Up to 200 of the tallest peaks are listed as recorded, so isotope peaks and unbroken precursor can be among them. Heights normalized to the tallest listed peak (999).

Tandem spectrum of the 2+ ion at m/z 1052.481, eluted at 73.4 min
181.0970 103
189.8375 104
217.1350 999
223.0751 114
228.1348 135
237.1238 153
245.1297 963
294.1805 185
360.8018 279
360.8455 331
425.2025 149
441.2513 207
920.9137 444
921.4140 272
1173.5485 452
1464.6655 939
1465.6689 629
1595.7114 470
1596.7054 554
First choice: YTPFMGSFSDESLNSFFK, 90%
PTMs: none
Chemical formula: C98H134N20O30S
Share of listed intensity explained: 48%
Bonds covered: 5 of 17
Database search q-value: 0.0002
Assignments: a2 = 237.1238; y2 = 294.1805; y3 = 441.2513; y10 = 1173.5485; y13 = 1464.6655; y13 isotope = 1465.6689; y14 = 1595.7114; y14 isotope = 1596.7054

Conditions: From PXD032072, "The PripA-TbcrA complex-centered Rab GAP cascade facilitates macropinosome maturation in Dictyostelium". Organism of origin: Dictyostelium discoideum. The study identifies the PripA-TbcrA complex acting as a Rab GAP cascade during macropinosome maturation in Dictyostelium. Proteins bound to PripA-GFP were pulled down with anti-GFP beads, separated by SDS-PAGE, and each lane was cut into three slices for LC-MS/MS. The protease here was trypsin. Which instrument and fragmentation? Q Exactive and HCD.